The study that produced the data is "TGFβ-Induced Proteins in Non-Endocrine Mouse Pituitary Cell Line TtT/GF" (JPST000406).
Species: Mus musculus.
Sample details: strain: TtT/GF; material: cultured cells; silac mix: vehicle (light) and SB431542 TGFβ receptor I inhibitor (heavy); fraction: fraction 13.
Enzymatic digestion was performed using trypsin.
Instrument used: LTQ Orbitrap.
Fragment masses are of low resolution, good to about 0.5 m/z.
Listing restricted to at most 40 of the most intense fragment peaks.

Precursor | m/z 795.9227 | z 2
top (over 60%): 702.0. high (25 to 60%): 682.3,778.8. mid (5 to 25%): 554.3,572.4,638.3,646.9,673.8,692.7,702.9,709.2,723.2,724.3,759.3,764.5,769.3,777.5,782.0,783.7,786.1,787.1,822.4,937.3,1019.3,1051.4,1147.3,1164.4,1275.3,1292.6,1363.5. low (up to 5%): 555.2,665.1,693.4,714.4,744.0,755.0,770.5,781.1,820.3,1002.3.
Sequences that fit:
- NLAQLNDIHQQYK[Label:13C(6)] (prob. 99%)
Mods: a heavy SILAC label on K13
Calculated mass: 1589.8257 Da
Precursor error: +3.2 ppm
Peak annotations: 554.3 (y4-18) | 572.4 (y4) | 646.9 (y10^2) | 682.3 (y11^2) | 709.2 (y5) | 769.3 (b7) | 787.1 (p-18^2) | 822.4 (y6) | 937.3 (y7) | 1002.3 (b9-17) | 1019.3 (b9) | 1051.4 (y8) | 1147.3 (b10) | 1164.4 (y9) | 1275.3 (b11) | 1292.6 (y10) | 1363.5 (y11)